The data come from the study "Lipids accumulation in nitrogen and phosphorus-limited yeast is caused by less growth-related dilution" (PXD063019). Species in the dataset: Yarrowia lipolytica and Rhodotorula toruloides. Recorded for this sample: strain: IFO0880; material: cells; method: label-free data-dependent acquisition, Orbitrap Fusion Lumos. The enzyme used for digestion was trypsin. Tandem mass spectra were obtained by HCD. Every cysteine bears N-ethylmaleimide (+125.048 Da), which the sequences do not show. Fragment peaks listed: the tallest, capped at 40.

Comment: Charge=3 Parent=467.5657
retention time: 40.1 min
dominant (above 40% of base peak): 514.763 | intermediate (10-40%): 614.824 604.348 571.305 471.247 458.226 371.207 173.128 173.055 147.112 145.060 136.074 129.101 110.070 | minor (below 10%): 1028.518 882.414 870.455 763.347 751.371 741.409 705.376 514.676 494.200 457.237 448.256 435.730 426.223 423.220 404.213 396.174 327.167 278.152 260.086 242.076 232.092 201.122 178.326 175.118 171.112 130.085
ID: DGSISAEHGLGVMK 99%
Modifications: none | Elemental formula: C58H97N17O21S | Calculated mass: 1399.6766 Da | Mass error: -0.9 ppm | Share of listed intensity explained: 74% | Cleavages seen: 9 of 13 | Protein: D-lactate dehydrogenase 2, mitochondrial (Rt10032_c01g0437, A0A511K7V7) | Order not fixed by the main ion series: D1-G2, G9-V12
Ion assignments:
110.070	imm. H
129.101	y1-18
130.085	y1-17
145.060	a2
147.112	y1
171.112	internal-GL
173.055	b2
173.128	internal-SI-28
201.122	internal-SI
232.092	a3
242.076	b3-18
260.086	b3
278.152	y2
371.207	y7^2+
435.730	y8^2+
471.247	y9^2+
514.763	y10^2+
571.305	y11^2+
604.348	y6
614.824	y12^2+
741.409	y7
870.455	y8
1028.518	y10